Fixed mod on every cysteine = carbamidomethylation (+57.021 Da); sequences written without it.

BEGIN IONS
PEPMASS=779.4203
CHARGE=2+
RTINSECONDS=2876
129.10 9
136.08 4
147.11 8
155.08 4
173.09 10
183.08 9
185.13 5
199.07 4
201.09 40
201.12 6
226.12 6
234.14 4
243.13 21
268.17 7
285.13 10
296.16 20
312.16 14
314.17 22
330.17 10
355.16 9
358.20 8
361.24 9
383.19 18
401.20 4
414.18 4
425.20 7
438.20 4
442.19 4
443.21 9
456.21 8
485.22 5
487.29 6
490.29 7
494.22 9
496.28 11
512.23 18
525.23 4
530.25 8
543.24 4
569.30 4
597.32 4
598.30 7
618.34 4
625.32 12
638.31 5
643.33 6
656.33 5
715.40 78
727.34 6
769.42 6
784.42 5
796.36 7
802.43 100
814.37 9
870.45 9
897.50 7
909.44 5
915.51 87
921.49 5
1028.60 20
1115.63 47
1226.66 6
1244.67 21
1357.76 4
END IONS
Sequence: EALESILSPQETLK, 0.99
Calculated monoisotopic mass: 1556.8298 Da
Precursor mass error: -2.4 ppm
Intensity explained: 78%
Source protein: Mitochondrial genome maintenance exonuclease 1 (MGME1, Q9BQP7)
Taxon: Homo sapiens
Stretches of unproven order: E1-A2, T12-L13
Peak annotations:
ion	m/z
y1-H2O	129.10
y1	147.11
a2	173.09
b2-H2O	183.08
internal-AL	185.13
b2	201.09
internal-SI	201.12
internal-PQ	226.12
internal-LE	243.13
b3-H2O	296.16
internal-LES-H2O	312.16
b3	314.17
internal-LES	330.17
internal-PQE	355.16
y3	361.24
internal-ALES	401.20
b4-H2O	425.20
internal-SPQE	442.19
internal-PQET	456.21
y4	490.29
b5-H2O	512.23
b5	530.25
internal-PQETL	569.30
y5	618.34
b6-H2O	625.32
b6	643.33
y6	715.40
y7-H2O	784.42
y7	802.43
y8-H2O	897.50
y8	915.51
y9	1028.60
y10	1115.63
y11-H2O	1226.66
y11	1244.67
y12	1357.76

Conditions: Source species: Homo sapiens. Acquired with HCD fragmentation.